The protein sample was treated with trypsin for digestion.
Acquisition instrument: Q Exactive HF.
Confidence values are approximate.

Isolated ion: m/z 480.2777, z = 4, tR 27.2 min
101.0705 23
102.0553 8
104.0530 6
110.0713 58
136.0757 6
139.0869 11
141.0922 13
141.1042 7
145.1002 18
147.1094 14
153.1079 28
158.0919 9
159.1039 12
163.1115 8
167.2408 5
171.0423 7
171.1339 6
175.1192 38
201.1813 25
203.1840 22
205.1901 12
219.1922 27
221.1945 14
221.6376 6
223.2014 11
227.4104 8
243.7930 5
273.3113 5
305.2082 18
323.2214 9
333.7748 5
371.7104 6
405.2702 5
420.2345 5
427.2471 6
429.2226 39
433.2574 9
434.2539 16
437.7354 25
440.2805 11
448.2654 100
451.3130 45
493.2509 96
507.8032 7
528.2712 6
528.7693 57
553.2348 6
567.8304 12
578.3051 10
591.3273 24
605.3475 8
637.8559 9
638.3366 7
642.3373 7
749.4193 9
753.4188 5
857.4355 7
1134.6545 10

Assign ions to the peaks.
451.3130 is y_1 | 605.3475 is b_3 | 371.7104 is b_4++ | 857.4355 is b_5 | 429.2226 is b_5++ | 493.2509 is b_6++ | 528.7693 is b_7++ | 578.3051 is b_8++ | 642.3373 is b_9++ | 405.2702 is a_1 | 101.0705 is Imm-Q | 110.0713 is Imm-H | 305.2082 is whole tag

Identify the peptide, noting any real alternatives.
[+304.2054]-QATHDQAVQALK[+304.2054], 99%

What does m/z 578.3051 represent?
Peak m/z 578.3051 -> b_8++: the first 8 residues (QATHDQAV), charge 2+.

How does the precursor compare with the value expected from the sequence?
Against the calculated m/z of 480.2796, the error is -4.0 ppm.